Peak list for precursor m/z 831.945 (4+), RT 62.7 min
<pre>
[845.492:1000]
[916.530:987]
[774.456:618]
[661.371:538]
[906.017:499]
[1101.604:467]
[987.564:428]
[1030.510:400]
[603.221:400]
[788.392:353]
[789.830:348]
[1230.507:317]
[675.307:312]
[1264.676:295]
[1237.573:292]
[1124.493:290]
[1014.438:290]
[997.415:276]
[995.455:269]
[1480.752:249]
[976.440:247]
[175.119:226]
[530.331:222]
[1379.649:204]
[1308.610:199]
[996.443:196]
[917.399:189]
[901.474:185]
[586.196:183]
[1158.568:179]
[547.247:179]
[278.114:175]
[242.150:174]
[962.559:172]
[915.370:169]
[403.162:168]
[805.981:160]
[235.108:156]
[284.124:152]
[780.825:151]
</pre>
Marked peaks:
805.981	y14++
906.017	y16++
962.559	y17++
1030.510	b9
1158.568	b10
Leading candidate: KLD[+57.0215]GETTDLQDQIAELQAQIDELKLQLAK 0.10; KLDGETTD[+57.0215]LQDQIAELQAQIDELKLQLAK 0.10; KLDGE[+57.0215]TTDLQDQIAELQAQIDELKLQLAK 0.10; [+57.0215]-KLDGETTDLQDQIAELQAQIDELKLQLAK 0.05; something else 0.65
The fragments leave the site open.

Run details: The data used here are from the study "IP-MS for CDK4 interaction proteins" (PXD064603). The specimen is from Homo sapiens. Flag immunoprecipitation-mass spectrometry was used to find proteins that interact with CDK4, seeking deubiquitinases that control CDK4 stability. HEK-293T cells were transfected with Flag-tagged CDK4 or an empty Flag vector and the anti-Flag pull-downs were compared. Conditions of this sample: strain: HEK-293T; material: cells; genotype: Flag empty vector; treatment: anti-Flag immunoprecipitation; time: 48 h after transfection; extract: Flag M2-agarose pull-down, SDS-PAGE. Enzyme used for proteolysis: trypsin. The instrument in this experiment was Orbitrap Fusion Lumos; ions were fragmented by HCD.